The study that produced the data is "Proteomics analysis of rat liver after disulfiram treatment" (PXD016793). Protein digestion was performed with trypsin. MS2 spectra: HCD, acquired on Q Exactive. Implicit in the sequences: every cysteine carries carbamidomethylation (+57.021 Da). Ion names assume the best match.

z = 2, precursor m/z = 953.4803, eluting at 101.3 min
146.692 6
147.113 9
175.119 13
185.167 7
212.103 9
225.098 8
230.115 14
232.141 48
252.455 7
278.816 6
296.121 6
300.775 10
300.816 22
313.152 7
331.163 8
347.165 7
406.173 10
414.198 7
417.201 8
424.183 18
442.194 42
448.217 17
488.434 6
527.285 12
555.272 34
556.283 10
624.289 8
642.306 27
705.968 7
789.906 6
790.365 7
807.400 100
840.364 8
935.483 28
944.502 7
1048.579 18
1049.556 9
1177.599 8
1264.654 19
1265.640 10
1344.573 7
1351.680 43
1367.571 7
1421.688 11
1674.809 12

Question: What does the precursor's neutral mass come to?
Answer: 1904.946 Da, the result of (m/z minus 1.00728) times 2.

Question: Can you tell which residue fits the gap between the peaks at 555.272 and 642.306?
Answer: A gap of 87.034 fits serine (S), residue mass 87.032.

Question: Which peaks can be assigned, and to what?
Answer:
175.119  y1 +R
232.141  y2 +G
347.165  y3 +D
448.217  y4 +T
807.400  y7 +PYV
935.483  y8 +K
1048.579  y9 +L
1177.599  y10 +E
1264.654  y11 +S
1351.680  y12 +S
442.194  b4
555.272  b5 +I
642.306  b6 +S
1674.809  b15
790.365  y7-NH3
296.121  b3-H2O
424.183  b4-H2O
624.289  b6-H2O
840.364  b8-H2O
414.198  a4
527.285  a5
212.103  internal TQ-H2O
230.115  internal TQ
313.152  internal TTQ-H2O
331.163  internal TTQ
417.201  internal ISSE

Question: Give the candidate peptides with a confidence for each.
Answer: (pyro)-QTTQISSELKPYVTDGR, very strong